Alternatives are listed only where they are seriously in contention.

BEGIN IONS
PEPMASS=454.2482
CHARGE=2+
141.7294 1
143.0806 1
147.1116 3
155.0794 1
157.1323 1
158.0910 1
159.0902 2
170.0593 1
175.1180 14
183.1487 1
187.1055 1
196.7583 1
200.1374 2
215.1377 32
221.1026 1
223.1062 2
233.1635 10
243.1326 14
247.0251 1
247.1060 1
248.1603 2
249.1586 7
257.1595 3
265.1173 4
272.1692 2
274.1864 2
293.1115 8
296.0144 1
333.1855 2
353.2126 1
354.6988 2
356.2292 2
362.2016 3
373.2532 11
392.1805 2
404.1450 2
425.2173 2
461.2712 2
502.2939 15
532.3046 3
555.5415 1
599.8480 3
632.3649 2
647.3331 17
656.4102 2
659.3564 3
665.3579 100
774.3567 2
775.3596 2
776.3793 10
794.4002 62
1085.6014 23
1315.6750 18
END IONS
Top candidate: IEYEVVR
Posterior probability: 99%
Alternatives: -
Elemental formula: C41H66N10O13 | Calculated mass: 906.4811 Da | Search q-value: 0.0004 | Neutral mass: 906.482 Da | Peptide ends: one end was not made by the enzyme
Ions assigned: 158.09 y1-NH3; 175.12 y1; 215.14 a2; 243.13 b2; 257.16 y2-NH3; 265.12 internal EY-CO; 274.19 y2; 293.11 internal EY; 333.19 y5++; 356.23 y3-NH3; 373.25 y3; 392.18 internal YEV; 502.29 y4; 665.36 y5; 794.40 y6

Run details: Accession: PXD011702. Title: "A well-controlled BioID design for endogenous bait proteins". Organism(s): Homo sapiens. Experimental condition: strain: HCT116; material: cells; treatment: doxorubicin and biotin; dose: doxorubicin 1 µM; biotin 50 µM; time: 24 h; medium: McCoy's 5A with dialyzed FBS; extract: streptavidin enrichment of biotinylated proteins. Digestion of the proteins employed trypsin. Spectra from Q Exactive. Fragment peaks have been charge-reduced to 1+ wherever their charge could be determined.